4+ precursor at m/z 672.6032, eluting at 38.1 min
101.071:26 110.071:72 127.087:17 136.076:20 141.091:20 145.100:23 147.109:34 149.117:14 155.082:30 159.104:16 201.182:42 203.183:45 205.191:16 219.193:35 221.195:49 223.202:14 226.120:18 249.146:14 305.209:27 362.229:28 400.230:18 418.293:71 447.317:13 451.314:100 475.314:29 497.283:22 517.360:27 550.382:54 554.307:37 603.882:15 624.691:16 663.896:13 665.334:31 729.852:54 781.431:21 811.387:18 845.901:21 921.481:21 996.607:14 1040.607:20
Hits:
- [+304.2054]-IVSSN[+0.9840]DVGHDEYSTQSLVK[+304.2054] (probable, 85%)
PTMs: an iTRAQ 8-plex tag on the N-terminus, deamidation on N5 and an iTRAQ 8-plex tag on K19; Chemical formula: C102[13C]14H187N29[15N]2O41; Calculated mass: 2686.3911 Da; Error: -2.8 ppm; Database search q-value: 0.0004; From protein: Spectrin beta chain (SPTBN1, A0A8C2XT25); Precursor neutral mass: 2686.384 Da; Stretches of unproven order: S3-D6, V7-D10, S13-L17
Explained peaks:
mz,ion
101.071,Imm-Q
110.071,Imm-H
136.076,Imm-Y
305.209,cleaved tag
418.293,b1
451.314,y1
517.360,b2
550.382,y2
665.334,b10++
729.852,b11++
811.387,b12++
845.901,b13-H2O++
921.481,b6

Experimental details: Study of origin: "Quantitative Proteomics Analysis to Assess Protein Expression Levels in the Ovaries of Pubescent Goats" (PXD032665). Derived from Capra hircus. Recorded for this sample: strain: Anhui white goat; material: ovary; itraq mix: prepubertal and pubertal ovaries. The peptides come from proteins digested with trypsin. The mass spectrometer was Q Exactive HF.